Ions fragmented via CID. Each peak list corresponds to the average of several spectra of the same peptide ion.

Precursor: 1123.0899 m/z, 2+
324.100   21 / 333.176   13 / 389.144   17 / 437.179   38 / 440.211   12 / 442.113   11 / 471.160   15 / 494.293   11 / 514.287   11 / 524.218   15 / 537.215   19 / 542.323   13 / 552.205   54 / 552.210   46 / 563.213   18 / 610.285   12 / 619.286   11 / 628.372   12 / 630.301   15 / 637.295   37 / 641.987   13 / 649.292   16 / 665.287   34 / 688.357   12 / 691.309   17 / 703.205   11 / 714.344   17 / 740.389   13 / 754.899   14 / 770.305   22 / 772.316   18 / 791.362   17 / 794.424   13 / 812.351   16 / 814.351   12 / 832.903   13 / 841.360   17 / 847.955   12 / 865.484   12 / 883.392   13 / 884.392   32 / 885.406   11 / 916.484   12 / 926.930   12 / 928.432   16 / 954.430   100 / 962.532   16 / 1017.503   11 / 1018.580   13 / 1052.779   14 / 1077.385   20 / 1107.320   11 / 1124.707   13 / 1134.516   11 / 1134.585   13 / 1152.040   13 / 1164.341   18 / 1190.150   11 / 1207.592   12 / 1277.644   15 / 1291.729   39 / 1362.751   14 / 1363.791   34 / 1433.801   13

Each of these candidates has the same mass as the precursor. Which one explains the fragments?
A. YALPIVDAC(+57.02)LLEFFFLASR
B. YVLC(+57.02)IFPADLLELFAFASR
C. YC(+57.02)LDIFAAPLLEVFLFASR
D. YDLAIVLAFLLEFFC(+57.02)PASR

C, YC(+57.02)LDIFAAPLLEVFLFASR.

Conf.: almost certain, 99%
Annotated peaks: {"b2": 324.100, "y3": 333.176, "internal-C(+57.02)LD": 389.144, "b3": 437.179, "a4": 524.218, "b4": 552.210, "a5": 637.295, "b5": 665.287, "y6": 740.389, "b6": 812.351, "b7": 883.392, "b8": 954.430, "b11": 1277.644, "y11": 1291.729, "y12": 1362.751, "y13": 1433.801}